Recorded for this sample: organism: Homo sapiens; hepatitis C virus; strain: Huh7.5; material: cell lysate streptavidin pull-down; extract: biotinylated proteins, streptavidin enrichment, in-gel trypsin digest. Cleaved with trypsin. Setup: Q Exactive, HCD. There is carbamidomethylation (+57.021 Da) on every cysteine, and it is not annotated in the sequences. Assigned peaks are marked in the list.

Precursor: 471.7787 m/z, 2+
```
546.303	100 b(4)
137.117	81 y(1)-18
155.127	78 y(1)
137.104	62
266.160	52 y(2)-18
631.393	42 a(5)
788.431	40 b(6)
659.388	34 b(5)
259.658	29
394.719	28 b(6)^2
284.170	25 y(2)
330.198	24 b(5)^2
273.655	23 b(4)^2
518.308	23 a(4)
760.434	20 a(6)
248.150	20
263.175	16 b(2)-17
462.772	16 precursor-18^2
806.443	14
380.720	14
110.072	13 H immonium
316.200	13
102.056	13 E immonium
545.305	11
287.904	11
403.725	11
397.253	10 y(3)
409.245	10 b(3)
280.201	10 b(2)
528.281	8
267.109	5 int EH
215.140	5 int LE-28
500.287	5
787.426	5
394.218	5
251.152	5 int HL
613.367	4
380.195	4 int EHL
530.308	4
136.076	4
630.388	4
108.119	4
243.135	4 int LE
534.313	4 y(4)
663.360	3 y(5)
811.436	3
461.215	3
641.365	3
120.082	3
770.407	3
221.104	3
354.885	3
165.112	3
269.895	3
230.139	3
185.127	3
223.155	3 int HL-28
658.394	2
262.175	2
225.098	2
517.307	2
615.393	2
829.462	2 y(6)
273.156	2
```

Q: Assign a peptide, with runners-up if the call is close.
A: IR[+10.0083]EHLEK[+8.0142]
Chance of being right: 0.99
Runners-up: none

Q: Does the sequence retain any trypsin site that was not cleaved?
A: Missed sites: 0.

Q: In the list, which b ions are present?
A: b2, b3, b4, b5 and b6.